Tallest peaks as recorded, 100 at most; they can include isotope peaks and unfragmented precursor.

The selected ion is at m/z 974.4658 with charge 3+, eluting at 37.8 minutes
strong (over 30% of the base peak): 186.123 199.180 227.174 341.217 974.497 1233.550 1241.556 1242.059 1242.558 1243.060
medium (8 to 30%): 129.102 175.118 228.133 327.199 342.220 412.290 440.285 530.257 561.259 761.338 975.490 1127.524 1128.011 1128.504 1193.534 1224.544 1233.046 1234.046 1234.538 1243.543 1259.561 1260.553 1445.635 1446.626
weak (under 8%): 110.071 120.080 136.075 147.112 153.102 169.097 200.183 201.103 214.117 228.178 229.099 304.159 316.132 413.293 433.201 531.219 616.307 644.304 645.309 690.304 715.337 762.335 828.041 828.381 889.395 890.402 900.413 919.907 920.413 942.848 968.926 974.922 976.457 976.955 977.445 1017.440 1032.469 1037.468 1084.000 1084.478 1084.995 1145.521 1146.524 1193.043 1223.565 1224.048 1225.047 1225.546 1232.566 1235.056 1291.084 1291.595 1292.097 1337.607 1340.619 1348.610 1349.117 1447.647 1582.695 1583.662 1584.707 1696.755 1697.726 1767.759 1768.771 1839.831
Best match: ILNVPMSSQLAANHWNQQQAEQEER
Confidence: 99%
Other contenders: none in contention
Chemical formula: C123H193N39O42S
Calculated mass: 2920.3886 Da
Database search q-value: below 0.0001
From protein: Regulator of nonsense transcripts 2 (UPF2, Q9HAU5)
Position in protein: 1185-1209
Stretches of unproven order: S8-Q9
Fragment assignments:
* 110.071 = imm(H)
* 175.118 = y1
* 186.123 = internal NV-CO
* 199.180 = a2
* 200.183 = a2 isotope
* 201.103 = internal PM-CO
* 214.117 = internal NV
* 227.174 = b2
* 228.133 = internal LN
* 228.178 = b2 isotope
* 229.099 = internal PM
* 304.159 = y2
* 316.132 = internal PMS
* 327.199 = internal LNV
* 341.217 = b3
* 342.220 = b3 isotope
* 412.290 = a4
* 413.293 = a4 isotope
* 433.201 = y3
* 440.285 = b4
* 531.219 = internal PMSSQ
* 561.259 = y4
* 644.304 = internal PMSSQL
* 645.309 = internal PMSSQL isotope
* 690.304 = y5
* 761.338 = y6
* 762.335 = y6 isotope
* 889.395 = y7
* 890.402 = y7 isotope
* 919.907 = y15++
* 920.413 = y15++ isotope
* 976.457 = y16++
* 976.955 = y16++ isotope
* 1017.440 = y8
* 1084.000 = y18++
* 1127.524 = y19++
* 1145.521 = y9
* 1146.524 = y9 isotope
* 1193.043 = y20++
* 1232.566 = y21-H2O++
* 1233.046 = y21-NH3++
* 1233.550 = y21-NH3++ isotope
* 1234.046 = y21-NH3++ 2nd isotope
* 1234.538 = y21-NH3++ 3rd isotope
* 1241.556 = y21++
* 1242.059 = y21++ isotope
* 1242.558 = y21++ 2nd isotope
* 1243.060 = y21++ 3rd isotope
* 1259.561 = y10
* 1291.084 = y22++
* 1291.595 = y22++ isotope
* 1292.097 = y22++ 2nd isotope
* 1445.635 = y11
* 1446.626 = y11 isotope
* 1582.695 = y12
* 1696.755 = y13
* 1767.759 = y14
* 1768.771 = y14 isotope

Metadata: Organism of origin: Homo sapiens. RIPA lysis, anti-FLAG M2 bead immunoprecipitation, FASP trypsin digestion; nanoLC (C18, 60 min gradient) on Orbitrap Exploris 480 with FAIMS (-40/-60 V), DDA HCD, label-free. The sample: strain: A549; material: cell lysate immunoprecipitate; extract: anti-FLAG immunoprecipitation. Digestion was done with trypsin. Setup: Orbitrap Exploris 480, HCD.